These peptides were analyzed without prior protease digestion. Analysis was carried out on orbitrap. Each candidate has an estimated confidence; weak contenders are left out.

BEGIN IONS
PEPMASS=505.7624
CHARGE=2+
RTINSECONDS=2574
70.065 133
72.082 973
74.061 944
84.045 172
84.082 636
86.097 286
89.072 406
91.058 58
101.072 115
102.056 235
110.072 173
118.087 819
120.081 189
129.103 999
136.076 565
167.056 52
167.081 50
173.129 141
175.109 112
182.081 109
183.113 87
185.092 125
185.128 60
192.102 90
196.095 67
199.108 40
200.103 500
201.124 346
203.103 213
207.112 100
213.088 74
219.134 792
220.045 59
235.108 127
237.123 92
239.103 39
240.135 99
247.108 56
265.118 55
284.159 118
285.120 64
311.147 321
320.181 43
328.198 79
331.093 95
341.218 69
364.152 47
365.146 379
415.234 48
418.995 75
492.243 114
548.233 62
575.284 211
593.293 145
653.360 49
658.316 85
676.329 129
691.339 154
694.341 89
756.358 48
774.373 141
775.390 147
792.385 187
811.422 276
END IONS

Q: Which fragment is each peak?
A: 118.087 (y1); 219.134 (y2); 320.181 (y3); 811.422 (y7); 200.103 (b2); 328.198 (b3); 415.234 (b4); 691.339 (b6); 792.385 (b7); 201.124 (y2-H2O); 774.373 (b7-H2O); 364.152 (SFE internal); 492.243 (KSFE internal); 72.082 (V immonium); 74.061 (T immonium); 84.045 (E-H2O immonium); 84.082 (K-NH3 immonium); 101.072 (Q immonium); 102.056 (E immonium); 120.081 (F immonium)

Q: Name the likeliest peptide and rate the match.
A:
1. AQKSFETTV, 99%

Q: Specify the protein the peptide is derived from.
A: Formin-1 (FMN1, Q68DA7), residues 1324 to 1332.

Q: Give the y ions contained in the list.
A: y1, y2, y3 and y7.

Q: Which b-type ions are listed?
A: b2, b3, b4, b6 and b7.